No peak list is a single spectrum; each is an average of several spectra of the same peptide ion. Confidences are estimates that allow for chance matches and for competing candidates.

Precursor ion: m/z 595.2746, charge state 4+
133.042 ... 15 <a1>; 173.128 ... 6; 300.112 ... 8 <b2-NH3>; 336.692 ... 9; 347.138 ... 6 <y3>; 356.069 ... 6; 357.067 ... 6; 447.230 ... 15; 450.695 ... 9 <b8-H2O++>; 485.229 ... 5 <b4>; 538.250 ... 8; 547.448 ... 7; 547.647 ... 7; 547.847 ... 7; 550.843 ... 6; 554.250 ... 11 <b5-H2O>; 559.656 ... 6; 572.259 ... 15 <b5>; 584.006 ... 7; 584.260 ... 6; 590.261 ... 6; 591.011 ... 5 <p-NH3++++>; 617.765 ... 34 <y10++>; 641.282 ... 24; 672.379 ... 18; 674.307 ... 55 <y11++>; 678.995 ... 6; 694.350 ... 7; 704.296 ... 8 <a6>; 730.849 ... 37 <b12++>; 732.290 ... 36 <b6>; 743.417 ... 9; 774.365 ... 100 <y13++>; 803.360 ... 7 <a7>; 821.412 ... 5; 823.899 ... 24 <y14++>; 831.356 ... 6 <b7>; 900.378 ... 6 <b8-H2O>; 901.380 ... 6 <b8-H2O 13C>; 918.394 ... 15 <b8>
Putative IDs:
* C(cam)RPASC(cam)VSLLC(cam)RPAC(cam)SRPAC(cam)	firm, 99%
Elemental formula: C93H160N34O29S5; Calculated monoisotopic mass: 2377.0694 Da; Intensity explained: 71%; Bonds covered: 9 of 19

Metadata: Derived from Homo sapiens. The peptide ions were fragmented by HCD.